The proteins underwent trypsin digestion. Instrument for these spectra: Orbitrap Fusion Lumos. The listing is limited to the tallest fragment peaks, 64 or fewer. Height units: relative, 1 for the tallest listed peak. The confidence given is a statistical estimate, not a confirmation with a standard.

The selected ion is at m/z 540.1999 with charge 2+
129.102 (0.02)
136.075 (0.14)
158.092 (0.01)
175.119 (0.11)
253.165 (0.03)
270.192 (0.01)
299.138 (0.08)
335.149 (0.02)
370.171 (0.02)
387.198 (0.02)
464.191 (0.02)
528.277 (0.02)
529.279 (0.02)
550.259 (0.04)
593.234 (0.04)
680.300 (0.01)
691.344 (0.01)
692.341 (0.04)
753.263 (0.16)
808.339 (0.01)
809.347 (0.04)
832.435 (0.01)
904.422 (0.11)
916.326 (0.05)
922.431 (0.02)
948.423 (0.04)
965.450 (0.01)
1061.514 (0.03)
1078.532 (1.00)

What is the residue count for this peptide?
It has 7 residues.

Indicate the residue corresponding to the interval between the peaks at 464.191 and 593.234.
The gap equals 129.043 and corresponds to glutamate (E), which has a residue mass of 129.043.

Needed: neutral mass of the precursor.
First m/z − 1.00728, then × 2: 1078.385 Da.

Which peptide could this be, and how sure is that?
YYC(cam)EEC(cam)R [99%]

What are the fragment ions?
Y immonium 136.075; y1-NH3 158.092; y1 175.119; a2 299.138; y2 335.149; y3 464.191; y4 593.234; y5 753.263; y6 916.326

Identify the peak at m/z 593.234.
Identity of m/z 593.234: y4 - the last 4 residues (EECR), charge 1+.

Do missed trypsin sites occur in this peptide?
The peptide contains none.

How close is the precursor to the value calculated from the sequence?
A theoretical m/z of 540.1997 puts the error at +0.4 ppm.